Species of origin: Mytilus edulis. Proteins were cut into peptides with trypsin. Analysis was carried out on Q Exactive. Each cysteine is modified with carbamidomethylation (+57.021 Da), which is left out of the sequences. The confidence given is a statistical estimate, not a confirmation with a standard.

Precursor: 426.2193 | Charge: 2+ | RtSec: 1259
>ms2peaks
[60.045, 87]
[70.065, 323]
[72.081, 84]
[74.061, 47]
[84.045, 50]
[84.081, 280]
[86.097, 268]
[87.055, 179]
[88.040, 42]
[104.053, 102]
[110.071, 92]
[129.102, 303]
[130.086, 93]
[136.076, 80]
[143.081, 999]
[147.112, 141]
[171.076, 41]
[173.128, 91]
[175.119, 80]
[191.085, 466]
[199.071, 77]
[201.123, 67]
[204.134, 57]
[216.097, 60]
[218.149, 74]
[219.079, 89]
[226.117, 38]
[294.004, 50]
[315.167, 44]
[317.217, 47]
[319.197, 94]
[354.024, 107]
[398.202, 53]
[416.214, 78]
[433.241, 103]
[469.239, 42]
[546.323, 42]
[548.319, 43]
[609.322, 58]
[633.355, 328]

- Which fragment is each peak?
  y1 +K 147.112; y2 +A 218.149; y3 +T 319.197; y4 +N 433.241; y5 +I 546.323; y6 +S 633.355; b2 +SM 219.079; y1-H2O 129.102; y1-NH3 130.086; y2-NH3 201.123; y4-NH3 416.214; a1 60.045; a2 191.085; internal SIN 315.167; imm. T 74.061; imm. K-NH3 84.081; imm. L/I 86.097; imm. N 87.055; imm. M 104.053

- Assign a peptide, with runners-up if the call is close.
  SMSINTAK
Confidence: very high, 99%

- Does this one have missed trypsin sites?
  Zero missed sites.

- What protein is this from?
  Glyoxylate reductase/hydroxypyruvate reductase (MEDL_9435, A0A8S3QIS5), residues 297 to 304.